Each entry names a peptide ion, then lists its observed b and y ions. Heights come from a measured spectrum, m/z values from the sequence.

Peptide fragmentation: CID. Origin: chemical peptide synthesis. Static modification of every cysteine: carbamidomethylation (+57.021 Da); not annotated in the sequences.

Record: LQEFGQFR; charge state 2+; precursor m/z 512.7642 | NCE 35
x:175.119; y:13; ann:y1
x:242.150; y:315; ann:b2
x:322.187; y:50; ann:y2
x:327.672; y:4; ann:y5++
x:371.193; y:143; ann:b3
x:392.193; y:2; ann:y6++
x:450.246; y:16; ann:y3
x:456.222; y:83; ann:y7++
x:507.267; y:123; ann:y4
x:518.261; y:3; ann:b4
x:575.282; y:8; ann:b5
x:654.336; y:305; ann:y5
x:703.341; y:24; ann:b6
x:783.378; y:999; ann:y6
x:850.409; y:17; ann:b7
x:911.437; y:8; ann:y7

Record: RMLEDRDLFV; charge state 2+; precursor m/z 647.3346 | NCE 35
x:265.155; y:49; ann:y2
x:288.149; y:23; ann:b2
x:323.155; y:8; ann:b5++
x:325.187; y:21; ann:y5++
x:378.239; y:5; ann:y3
x:401.205; y:214; ann:b6++
x:401.233; y:214; ann:b3
x:447.222; y:4; ann:y7++
x:458.719; y:999; ann:b7++
x:493.266; y:1; ann:y4
x:515.261; y:162; ann:b8++
x:530.276; y:508; ann:b4
x:569.284; y:15; ann:y9++
x:588.795; y:279; ann:b9++
x:645.302; y:1; ann:b5
x:649.367; y:25; ann:y5
x:764.394; y:327; ann:y6
x:801.404; y:9; ann:b6
x:893.436; y:27; ann:y7
x:916.431; y:7; ann:b7
x:1006.520; y:71; ann:y8
x:1029.515; y:3; ann:b8
x:1137.561; y:115; ann:y9
x:1176.583; y:3; ann:b9

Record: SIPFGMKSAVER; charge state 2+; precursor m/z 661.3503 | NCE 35
x:201.123; y:2; ann:b2
x:298.176; y:2; ann:b3
x:304.162; y:2; ann:y2
x:345.201; y:1; ann:y6++
x:381.204; y:1; ann:b7++
x:403.230; y:3; ann:y3
x:424.720; y:1; ann:b8++
x:439.232; y:10; ann:y8++
x:445.245; y:1; ann:b4
x:460.239; y:1; ann:b9++
x:474.267; y:7; ann:y4
x:502.266; y:1; ann:b5
x:509.773; y:2; ann:b10++
x:512.766; y:12; ann:y9++
x:561.292; y:999; ann:y10++
x:561.299; y:999; ann:y5
x:574.294; y:2; ann:b11++
x:617.834; y:9; ann:y11++
x:633.307; y:28; ann:b6
x:689.394; y:18; ann:y6
x:761.401; y:2; ann:b7
x:820.435; y:11; ann:y7
x:848.433; y:3; ann:b8
x:877.456; y:31; ann:y8
x:919.471; y:2; ann:b9
x:1018.539; y:2; ann:b10
x:1024.524; y:11; ann:y9
x:1121.577; y:44; ann:y10
x:1147.582; y:6; ann:b11
x:1234.661; y:1; ann:y11

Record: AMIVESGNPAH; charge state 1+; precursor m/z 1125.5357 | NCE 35
x:316.169; y:15; ann:b3
x:324.167; y:204; ann:y3
x:415.237; y:84; ann:b4
x:438.210; y:108; ann:y4
x:495.231; y:223; ann:y5
x:544.280; y:167; ann:b5
x:582.263; y:815; ann:y6
x:631.312; y:79; ann:b6
x:688.333; y:59; ann:b7
x:711.306; y:388; ann:y7
x:802.376; y:811; ann:b8
x:810.374; y:553; ann:y8
x:899.429; y:225; ann:b9
x:923.458; y:396; ann:y9
x:970.466; y:999; ann:b10
x:1054.499; y:31; ann:y10

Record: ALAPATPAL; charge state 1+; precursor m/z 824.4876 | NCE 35
x:256.166; y:2; ann:b3
x:300.192; y:120; ann:y3
x:353.218; y:13; ann:b4
x:401.239; y:72; ann:y4
x:424.255; y:22; ann:b5
x:472.277; y:1; ann:y5
x:525.303; y:748; ann:b6
x:569.329; y:999; ann:y6
x:622.356; y:39; ann:b7
x:640.366; y:275; ann:y7
x:693.393; y:143; ann:b8
x:753.451; y:1; ann:y8

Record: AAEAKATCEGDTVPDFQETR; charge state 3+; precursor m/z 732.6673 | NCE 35
x:236.132; y:1; ann:b5++
x:267.138; y:1; ann:y4++
x:272.124; y:6; ann:b3
x:276.167; y:15; ann:y2
x:322.174; y:1; ann:b7++
x:340.672; y:3; ann:y5++
x:343.161; y:13; ann:b4
x:398.185; y:1; ann:y6++
x:402.189; y:1; ann:b8++
x:405.209; y:15; ann:y3
x:446.712; y:316; ann:y7++
x:466.711; y:5; ann:b9++
x:471.256; y:28; ann:b5
x:495.221; y:4; ann:b10++
x:496.246; y:21; ann:y8++
x:533.268; y:15; ann:y4
x:542.293; y:14; ann:b6
x:546.770; y:12; ann:y9++
x:552.735; y:16; ann:b11++
x:603.259; y:140; ann:b12++
x:604.283; y:94; ann:y10++
x:652.793; y:420; ann:b13++
x:680.336; y:39; ann:y5
x:697.315; y:18; ann:y12++
x:701.319; y:160; ann:b14++
x:758.833; y:4; ann:b15++
x:777.330; y:5; ann:y13++
x:795.363; y:23; ann:y6
x:803.372; y:10; ann:b8
x:827.854; y:3; ann:y14++
x:832.367; y:12; ann:b16++
x:863.373; y:2; ann:y15++
x:892.416; y:999; ann:y7
x:896.396; y:17; ann:b17++
x:932.414; y:10; ann:b9
x:960.918; y:13; ann:b18++
x:989.436; y:5; ann:b10
x:991.484; y:22; ann:y8
x:1011.441; y:14; ann:b19++
x:1027.460; y:5; ann:y18++
x:1092.532; y:3; ann:y9
x:1104.463; y:14; ann:b11
x:1205.510; y:28; ann:b12
x:1207.559; y:4; ann:y10
x:1304.579; y:89; ann:b13

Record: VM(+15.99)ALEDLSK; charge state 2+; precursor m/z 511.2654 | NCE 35
x:147.113; y:2; ann:y1
x:234.145; y:23; ann:y2
x:247.111; y:172; ann:b2
x:318.148; y:96; ann:b3
x:347.229; y:60; ann:y3
x:388.213; y:2; ann:y7++
x:431.232; y:43; ann:b4
x:461.731; y:232; ann:y8++
x:462.256; y:232; ann:y4
x:560.275; y:21; ann:b5
x:591.298; y:129; ann:y5
x:675.302; y:38; ann:b6
x:704.383; y:193; ann:y6
x:775.420; y:999; ann:y7
x:788.386; y:19; ann:b7
x:875.418; y:10; ann:b8
x:922.455; y:56; ann:y8

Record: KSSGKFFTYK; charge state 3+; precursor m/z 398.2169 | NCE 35
x:147.113; y:25; ann:y1
x:152.087; y:1; ann:b3++
x:155.592; y:1; ann:y2++
x:180.598; y:1; ann:b4++
x:206.116; y:1; ann:y3++
x:216.134; y:4; ann:b2
x:244.645; y:7; ann:b5++
x:303.166; y:3; ann:b3
x:310.176; y:97; ann:y2
x:318.179; y:24; ann:b6++
x:353.184; y:162; ann:y5++
x:360.188; y:22; ann:b4
x:411.224; y:97; ann:y3
x:417.231; y:10; ann:y6++
x:442.237; y:5; ann:b8++
x:445.742; y:24; ann:y7++
x:488.283; y:74; ann:b5
x:523.769; y:96; ann:b9++
x:532.774; y:999; ann:y9++
x:558.292; y:180; ann:y4
x:635.351; y:3; ann:b6
x:705.361; y:73; ann:y5
x:782.420; y:3; ann:b7
x:833.456; y:2; ann:y6
x:883.467; y:1; ann:b8
x:890.477; y:8; ann:y7
x:977.509; y:1; ann:y8

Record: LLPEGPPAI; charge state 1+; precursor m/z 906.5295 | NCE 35
x:300.192; y:13; ann:y3
x:324.228; y:1; ann:b3
x:397.245; y:173; ann:y4
x:453.271; y:3; ann:b4
x:454.266; y:115; ann:y5
x:510.292; y:4; ann:b5
x:583.309; y:3; ann:y6
x:607.345; y:22; ann:b6
x:680.361; y:999; ann:y7
x:704.398; y:10; ann:b7
x:775.435; y:96; ann:b8
x:793.445; y:43; ann:y8

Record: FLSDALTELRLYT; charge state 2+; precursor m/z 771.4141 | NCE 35
x:261.160; y:24; ann:b2
x:283.129; y:69; ann:y2
x:348.192; y:16; ann:b3
x:396.213; y:24; ann:y3
x:448.248; y:2; ann:y7++
x:463.219; y:33; ann:b4
x:534.256; y:76; ann:b5
x:540.308; y:14; ann:y9++
x:552.314; y:216; ann:y4
x:573.811; y:274; ann:b10++
x:630.353; y:434; ann:b11++
x:641.338; y:38; ann:y11++
x:647.340; y:124; ann:b6
x:665.398; y:185; ann:y5
x:697.880; y:529; ann:y12++
x:711.885; y:999; ann:b12++
x:748.388; y:71; ann:b7
x:794.441; y:132; ann:y6
x:877.430; y:107; ann:b8
x:895.488; y:297; ann:y7
x:990.514; y:110; ann:b9
x:1008.572; y:117; ann:y8
x:1079.609; y:41; ann:y9
x:1146.615; y:259; ann:b10
x:1194.636; y:23; ann:y10
x:1259.699; y:377; ann:b11
x:1281.668; y:98; ann:y11
x:1394.753; y:2; ann:y12
x:1422.763; y:13; ann:b12

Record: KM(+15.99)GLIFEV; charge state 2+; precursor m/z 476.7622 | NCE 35
x:247.129; y:88; ann:y2
x:276.138; y:27; ann:b2
x:280.167; y:1; ann:b5++
x:333.159; y:7; ann:b3
x:353.701; y:38; ann:b6++
x:394.197; y:246; ann:y3
x:418.223; y:999; ann:b7++
x:446.243; y:110; ann:b4
x:507.281; y:52; ann:y4
x:559.327; y:478; ann:b5
x:620.365; y:4; ann:y5
x:677.387; y:17; ann:y6
x:706.396; y:391; ann:b6
x:824.422; y:1; ann:y7
x:835.438; y:685; ann:b7